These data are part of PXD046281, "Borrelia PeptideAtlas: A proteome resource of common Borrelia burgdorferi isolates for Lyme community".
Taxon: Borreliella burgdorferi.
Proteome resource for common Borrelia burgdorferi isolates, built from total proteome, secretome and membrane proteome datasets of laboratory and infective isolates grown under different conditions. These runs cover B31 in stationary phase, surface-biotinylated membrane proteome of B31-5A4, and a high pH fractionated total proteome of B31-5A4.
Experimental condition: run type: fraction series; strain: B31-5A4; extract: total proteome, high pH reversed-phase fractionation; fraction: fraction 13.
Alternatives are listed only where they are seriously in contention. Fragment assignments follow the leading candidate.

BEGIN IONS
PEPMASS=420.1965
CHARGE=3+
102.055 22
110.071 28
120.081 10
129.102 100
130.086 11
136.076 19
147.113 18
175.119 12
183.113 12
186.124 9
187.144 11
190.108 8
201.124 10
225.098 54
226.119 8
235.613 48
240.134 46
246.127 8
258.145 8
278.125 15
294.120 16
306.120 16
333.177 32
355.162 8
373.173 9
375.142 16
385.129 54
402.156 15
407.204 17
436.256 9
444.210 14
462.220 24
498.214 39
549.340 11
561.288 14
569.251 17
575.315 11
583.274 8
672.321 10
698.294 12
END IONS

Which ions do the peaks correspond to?
333.177: y3, 462.220: y4, 561.288: y5, 225.098: b2, 385.129: b3, 498.214: b4, 569.251: b5, 698.294: b6, 444.210: y4-H2O, 672.321: y6-H2O, 355.162: int(EKD-H2O), 373.173: int(EKD), 102.055: imm(E), 110.071: imm(H)

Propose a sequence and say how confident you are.
SHC(cam)IAEVEKDA
Estimated probability: 99%
Close rivals: n/a

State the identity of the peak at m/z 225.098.
For m/z 225.098, the assignment is b2: the first 2 residues (SH), charge 1+.

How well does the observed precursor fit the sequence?
Since the calculated m/z is 420.1959, the error works out to +1.4 ppm.